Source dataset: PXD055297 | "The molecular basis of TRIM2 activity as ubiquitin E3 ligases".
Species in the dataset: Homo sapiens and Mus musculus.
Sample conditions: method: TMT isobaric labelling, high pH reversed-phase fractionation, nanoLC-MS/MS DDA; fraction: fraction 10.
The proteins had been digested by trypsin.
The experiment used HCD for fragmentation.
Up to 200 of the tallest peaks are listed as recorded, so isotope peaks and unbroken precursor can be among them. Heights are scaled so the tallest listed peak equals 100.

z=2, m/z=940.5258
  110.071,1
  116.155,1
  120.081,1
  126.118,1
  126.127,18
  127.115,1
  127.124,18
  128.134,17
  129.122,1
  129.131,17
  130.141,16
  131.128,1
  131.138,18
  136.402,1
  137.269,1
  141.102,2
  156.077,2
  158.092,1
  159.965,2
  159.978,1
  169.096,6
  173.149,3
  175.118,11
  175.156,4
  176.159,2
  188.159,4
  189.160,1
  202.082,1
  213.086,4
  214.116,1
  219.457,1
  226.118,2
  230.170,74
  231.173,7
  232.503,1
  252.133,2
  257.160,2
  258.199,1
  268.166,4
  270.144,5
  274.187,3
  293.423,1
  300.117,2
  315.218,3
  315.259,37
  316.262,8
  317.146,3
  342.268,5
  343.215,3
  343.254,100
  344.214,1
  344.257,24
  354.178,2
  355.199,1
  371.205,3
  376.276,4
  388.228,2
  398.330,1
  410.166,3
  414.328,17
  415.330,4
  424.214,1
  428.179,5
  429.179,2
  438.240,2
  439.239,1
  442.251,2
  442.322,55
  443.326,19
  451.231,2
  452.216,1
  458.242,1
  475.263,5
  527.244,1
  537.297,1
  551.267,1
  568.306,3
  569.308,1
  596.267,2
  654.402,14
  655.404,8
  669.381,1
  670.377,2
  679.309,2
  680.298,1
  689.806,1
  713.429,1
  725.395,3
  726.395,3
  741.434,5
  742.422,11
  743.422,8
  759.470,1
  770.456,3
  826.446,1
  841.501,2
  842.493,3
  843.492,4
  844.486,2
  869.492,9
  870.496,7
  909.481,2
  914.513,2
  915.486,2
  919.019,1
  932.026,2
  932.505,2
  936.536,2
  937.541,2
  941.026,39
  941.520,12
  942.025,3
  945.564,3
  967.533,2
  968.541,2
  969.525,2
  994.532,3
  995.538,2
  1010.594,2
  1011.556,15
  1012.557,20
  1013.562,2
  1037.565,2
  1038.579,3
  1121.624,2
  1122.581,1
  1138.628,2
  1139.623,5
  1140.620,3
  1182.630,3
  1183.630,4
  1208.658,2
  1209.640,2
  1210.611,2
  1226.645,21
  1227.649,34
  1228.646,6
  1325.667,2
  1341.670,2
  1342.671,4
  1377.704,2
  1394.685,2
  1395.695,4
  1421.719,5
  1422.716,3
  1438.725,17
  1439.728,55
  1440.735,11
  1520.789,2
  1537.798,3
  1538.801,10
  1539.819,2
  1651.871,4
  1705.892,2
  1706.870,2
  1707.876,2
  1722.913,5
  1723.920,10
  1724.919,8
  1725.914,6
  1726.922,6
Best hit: (tmt)-LVPDSQPATPAVSNVR (99%)
PTMs: a TMT 6/10/11-plex tag on the N-terminus
Monoisotopic mass: 1879.0366 Da
Error: +0.2 ppm
Cleavages seen: 12 of 15
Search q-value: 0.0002
Precursor neutral mass: 1879.037 Da
Order not fixed by the main ion series: A8-T9, P10-V12
What each peak is: 343.254: b1+ | 230.170: cleaved tag | 442.322: b2+ | 315.259: a1+ | 344.257: b1+ isotope | 1226.645: y12+ | 443.326: b2+ isotope | 127.124: reporter ion | 131.138: reporter ion | 126.127: reporter ion | 128.134: reporter ion | 1438.725: y14+ | 129.131: reporter ion | 414.328: a2+ | 130.141: reporter ion | 1011.556: y10+ | 654.402: b4+ | 175.118: y1+ | 742.422: y7+ | 869.492: b6+ | 655.404: b4+ isotope | 316.262: a1+ isotope | 743.422: y7+ isotope | 231.173: cleaved tag isotope | 870.496: b6+ isotope | 169.096: PA internal | 270.144: PAT internal | 428.179: PDSQ internal | 1139.623: y11+ | 475.263: y4+ | 741.434: b5+ | 415.330: a2+ isotope | 268.166: PAV internal | 213.086: PD internal | 1342.671: y13+ isotope | 994.532: y10-NH3+ | 725.395: y7-NH3+ | 1537.798: y15+ | 371.205: y3-NH3+ | 568.306: PAVSNV internal | 1140.620: y11+ isotope | 274.187: y2+ | 726.395: y7-NH3+ isotope | 300.117: PDS internal | 1138.628: b9+ | 1341.670: y13+ | 257.160: y2-NH3+ | 429.179: PDSQ internal isotope | 252.133: PAT-H2O internal | 596.267: PDSQPA internal | 995.538: y10-NH3+ isotope | 141.102: PA-CO internal | 841.501: a6+ | 914.513: y9+ | 226.118: QP internal | 388.228: y3+ | 355.199: PAVS internal | 202.082: SN internal | 158.092: y1-NH3+ | 826.446: y8-NH3+ | 1122.581: y11-NH3+ | 214.116: NV internal | 569.308: PAVSNV internal isotope | 126.118: reporter ion